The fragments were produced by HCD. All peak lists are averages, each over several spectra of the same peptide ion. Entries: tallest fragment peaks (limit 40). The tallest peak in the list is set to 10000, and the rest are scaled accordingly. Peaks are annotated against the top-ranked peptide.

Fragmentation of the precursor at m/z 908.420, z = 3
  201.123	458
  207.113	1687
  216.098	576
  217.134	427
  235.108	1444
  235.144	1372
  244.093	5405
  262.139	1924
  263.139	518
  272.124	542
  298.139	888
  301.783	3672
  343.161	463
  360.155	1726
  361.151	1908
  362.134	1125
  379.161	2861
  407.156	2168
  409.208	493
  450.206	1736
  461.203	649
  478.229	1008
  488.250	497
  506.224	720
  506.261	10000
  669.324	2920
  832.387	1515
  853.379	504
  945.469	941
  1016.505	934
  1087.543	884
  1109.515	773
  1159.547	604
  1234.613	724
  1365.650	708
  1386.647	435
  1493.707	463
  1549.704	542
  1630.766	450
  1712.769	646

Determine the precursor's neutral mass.
The calculation (m/z − 1.00728) × 3 returns 2722.238 Da.

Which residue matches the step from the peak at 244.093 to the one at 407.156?
The gap is 163.063, which matches tyrosine (Y), residue mass 163.063.

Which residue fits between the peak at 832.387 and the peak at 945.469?
Difference 113.082, in line with leucine or isoleucine (L/I) (residue mass 113.084).

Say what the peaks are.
{"201.123": "internal-VT", "207.113": "internal-AY-CO", "216.098": "a3", "235.108": "internal-AY", "235.144": "internal-YV-CO", "244.093": "b3", "262.139": "y2", "263.139": "internal-YV", "272.124": "internal-DVG", "360.155": "internal-PFD", "379.161": "a4", "407.156": "b4", "409.208": "y3", "478.229": "a5", "488.250": "y4-H2O", "506.224": "b5", "506.261": "y4", "669.324": "y5", "832.387": "y6", "945.469": "y7", "1016.505": "y8", "1087.543": "y9", "1234.613": "y10", "1365.650": "y11", "1493.707": "y12", "1630.766": "y13"}

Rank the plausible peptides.
#1 GDAYVTSDVGQHQMFAALYYPFDK | confident, 99%

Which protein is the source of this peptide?
Acetolactate synthase isozyme 3 large subunit (ilvI, P00893), residues 387 to 410.

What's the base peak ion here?
m/z 506.261 is labelled y4, which refers to the last 4 residues (PFDK), charge 1+.